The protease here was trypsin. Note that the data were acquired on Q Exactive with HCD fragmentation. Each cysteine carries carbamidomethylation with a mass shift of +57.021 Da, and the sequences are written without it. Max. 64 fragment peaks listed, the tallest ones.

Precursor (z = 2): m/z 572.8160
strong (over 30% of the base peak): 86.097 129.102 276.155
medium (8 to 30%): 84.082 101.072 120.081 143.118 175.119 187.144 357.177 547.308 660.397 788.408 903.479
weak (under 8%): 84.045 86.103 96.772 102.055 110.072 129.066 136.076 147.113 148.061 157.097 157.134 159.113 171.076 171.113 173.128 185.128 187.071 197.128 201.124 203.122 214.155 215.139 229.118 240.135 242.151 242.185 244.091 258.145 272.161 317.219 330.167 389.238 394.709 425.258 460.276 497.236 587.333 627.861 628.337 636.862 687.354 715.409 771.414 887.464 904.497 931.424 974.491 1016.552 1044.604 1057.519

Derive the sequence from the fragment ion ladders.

For the precursor at m/z 572.8160 in charge state 2+, the neutral mass is 1143.617 Da.

Here is the y series, read from the C-terminus and starting from water plus a proton (19.018):
y1 148.061: +129.043 = E
y2 276.155: +128.094 = K
y3 389.238: +113.083 = L/I
y4 460.276: +71.038 = A
y5 547.308: +87.032 = S
y6 660.397: +113.089 = L/I
y8 903.479: +243.082 = a gap that fits D + Q, or E + N, or G + W (order open)
y9 1016.552: +113.073 = L/I
Subtract the last y ion from the whole peptide (MH+): 128.07 = a gap that fits Q, or A + G (order open)

With a proton (1.007) as the starting point, the b ladder from the N-terminus reads:
b? 129.066: +128.059 = a gap that fits Q, or A + G (order open)
b? 242.151: +113.085 = L/I
b? 357.177: +115.026 = D

Across the two ladders, b 357.177 to the complement of y 660.397: 128.06 = Q

Together the steps give [gap 128.059]LDQLSALKE, with each open stretch written as its mass. L is written for L/I.

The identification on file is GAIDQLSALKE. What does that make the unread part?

Gap 128.059 -> GA (128.059)
Peptide mass: 1143.614 Da (calculated).

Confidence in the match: 99%
Matched peaks: {"84.045": "imm(E-H2O)", "84.082": "imm(K-NH3)", "86.097": "imm(L/I)", "101.072": "a2+", "102.055": "imm(E)", "129.066": "b2+", "148.061": "y1+", "157.134": "AI-CO internal", "173.128": "LS-CO internal", "185.128": "AI internal", "201.124": "LS internal", "214.155": "a3+", "229.118": "ID internal", "242.151": "b3+", "242.185": "LK internal", "244.091": "DQ internal", "258.145": "y2-H2O+", "272.161": "LSA internal", "276.155": "y2+", "357.177": "b4+", "389.238": "y3+", "460.276": "y4+", "547.308": "y5+", "660.397": "y6+", "903.479": "y8+", "1016.552": "y9+"}